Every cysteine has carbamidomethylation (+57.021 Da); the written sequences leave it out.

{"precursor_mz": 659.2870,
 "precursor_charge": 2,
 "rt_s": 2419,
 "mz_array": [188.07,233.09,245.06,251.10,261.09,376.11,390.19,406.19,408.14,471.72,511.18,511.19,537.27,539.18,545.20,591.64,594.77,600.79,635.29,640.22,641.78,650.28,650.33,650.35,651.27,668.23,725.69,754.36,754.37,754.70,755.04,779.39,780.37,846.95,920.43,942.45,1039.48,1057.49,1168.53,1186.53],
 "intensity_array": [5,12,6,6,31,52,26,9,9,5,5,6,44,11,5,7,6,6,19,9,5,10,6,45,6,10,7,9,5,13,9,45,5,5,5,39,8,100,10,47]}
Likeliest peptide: MEDYELFNEK 99%
Modifications: none
Molecular formula: C58H84N12O21S
Calculated monoisotopic mass: 1316.5595 Da
Intensity explained: 73%
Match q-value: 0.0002
Protein: ATP citrate synthase (NEF87_000072, A0ABY6HJT3)
Protein's organism: Candidatus Lokiarchaeum
Matched peaks: 1057.49 -> y8, 376.11 -> b3, 1186.53 -> y9, 779.39 -> y6, 650.35 -> y5, 537.27 -> y4, 942.45 -> y7, 261.09 -> b2, 390.19 -> y3, 539.18 -> b4, 650.28 -> precursor-H2O^2, 668.23 -> b5, 1168.53 -> y9-H2O, 408.14 -> EDY internal, 1039.48 -> y8-H2O, 511.18 -> a4

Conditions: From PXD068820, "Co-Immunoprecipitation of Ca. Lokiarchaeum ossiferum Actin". Source organism: Candidatus Lokiarchaeum ossiferum. The study asks which proteins interact with the archaeal actin homologue (Lokiactin) in the Asgard archaeon Candidatus Lokiarchaeum ossiferum, as part of work on actin-dependent protrusion dynamics and crawling motility. Formaldehyde-crosslinked enrichment cultures were lysed, and Lokiactin complexes were immunoprecipitated with an anti-Lokiactin antibody, with IgG beads as the negative control, in replicate pull-downs. Proteins were digested with trypsin. Acquisition instrument: timsTOF HT.